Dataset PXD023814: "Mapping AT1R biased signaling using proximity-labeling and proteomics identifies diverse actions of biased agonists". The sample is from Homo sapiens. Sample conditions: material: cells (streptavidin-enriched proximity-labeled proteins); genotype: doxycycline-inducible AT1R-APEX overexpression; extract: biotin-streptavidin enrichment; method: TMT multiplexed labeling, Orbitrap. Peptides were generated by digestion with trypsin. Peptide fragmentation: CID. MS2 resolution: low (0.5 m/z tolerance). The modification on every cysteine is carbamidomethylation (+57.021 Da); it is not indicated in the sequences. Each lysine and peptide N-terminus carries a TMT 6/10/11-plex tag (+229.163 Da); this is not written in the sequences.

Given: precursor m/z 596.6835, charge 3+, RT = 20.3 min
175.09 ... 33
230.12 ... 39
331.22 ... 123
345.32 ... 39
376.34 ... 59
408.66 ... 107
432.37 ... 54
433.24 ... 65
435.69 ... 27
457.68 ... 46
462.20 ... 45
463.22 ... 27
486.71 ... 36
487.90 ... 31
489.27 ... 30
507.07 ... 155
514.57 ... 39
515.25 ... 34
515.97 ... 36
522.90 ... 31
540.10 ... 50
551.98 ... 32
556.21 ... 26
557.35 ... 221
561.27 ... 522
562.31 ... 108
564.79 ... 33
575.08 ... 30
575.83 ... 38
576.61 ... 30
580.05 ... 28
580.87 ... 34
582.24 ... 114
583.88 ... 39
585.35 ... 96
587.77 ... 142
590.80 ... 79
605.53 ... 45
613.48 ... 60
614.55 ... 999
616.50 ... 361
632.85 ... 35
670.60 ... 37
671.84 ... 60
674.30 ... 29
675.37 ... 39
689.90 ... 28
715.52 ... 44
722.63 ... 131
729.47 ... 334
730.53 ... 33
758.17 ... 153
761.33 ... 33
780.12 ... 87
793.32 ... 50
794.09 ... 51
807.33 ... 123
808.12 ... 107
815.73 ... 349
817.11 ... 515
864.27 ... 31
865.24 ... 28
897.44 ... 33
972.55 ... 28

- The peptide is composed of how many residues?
  12 residues.

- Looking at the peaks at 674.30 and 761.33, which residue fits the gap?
  Observed difference: 87.03. Matching residue: serine (S). Residue mass: 87.03.

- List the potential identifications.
  DTDISIKPEGVR - confident, 99%

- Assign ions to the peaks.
  175.09 -> y1+, 331.22 -> y3+, 557.35 -> y5+, 514.57 -> y7++, 614.55 -> y9++, 722.63 -> y11++, 345.32 -> b1+, 561.27 -> b3+, 674.30 -> b4+, 761.33 -> b5+, 616.50 -> b7++, 729.47 -> b9++, 758.17 -> b10++, 807.33 -> b11++, 562.31 -> b3+ isotope

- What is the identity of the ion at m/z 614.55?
  m/z 614.55 = y9++; the last 9 residues (ISIKPEGVR), charge 2+.

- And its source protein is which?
  Reticulon-1 (RTN1, Q16799), residues 226 to 237.

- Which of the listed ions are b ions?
  b1, b3, b4, b5, b7, b9, b10 and b11.